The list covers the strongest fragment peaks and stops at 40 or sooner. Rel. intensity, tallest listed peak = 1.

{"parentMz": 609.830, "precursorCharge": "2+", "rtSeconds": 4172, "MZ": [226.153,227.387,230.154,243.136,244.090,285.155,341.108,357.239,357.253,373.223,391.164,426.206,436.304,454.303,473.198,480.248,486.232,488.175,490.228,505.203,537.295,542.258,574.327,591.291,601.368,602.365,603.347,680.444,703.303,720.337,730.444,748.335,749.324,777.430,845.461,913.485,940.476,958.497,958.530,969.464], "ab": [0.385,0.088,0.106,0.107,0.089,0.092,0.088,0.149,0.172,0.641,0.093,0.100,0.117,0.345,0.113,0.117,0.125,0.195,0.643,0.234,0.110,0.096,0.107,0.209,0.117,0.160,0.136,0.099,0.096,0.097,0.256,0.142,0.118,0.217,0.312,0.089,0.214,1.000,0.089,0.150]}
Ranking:
1) FLNDQFPKPL - 0.99
Mods: none | Backbone bonds with an ion: 5 of 9 | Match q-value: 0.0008 | Termini: one end was not made by the enzyme | Residues whose order the peaks leave open: F1-L2, N3-D4, K8-L10
Assigned peaks: [(357.25, "y3"), (373.22, "internal FPK"), (391.16, "internal DQF"), (454.30, "y4"), (473.20, "b4-NH3"), (490.23, "b4"), (505.20, "internal NDQF"), (601.37, "y5"), (748.34, "b6-NH3"), (940.48, "y8-H2O"), (958.50, "y8")]

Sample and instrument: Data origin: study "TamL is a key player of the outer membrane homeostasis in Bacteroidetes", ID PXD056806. The sample was prepared from Flavobacterium johnsoniae. The sample: medium: CYE medium. enzyme=trypsin. Run on timsTOF Pro.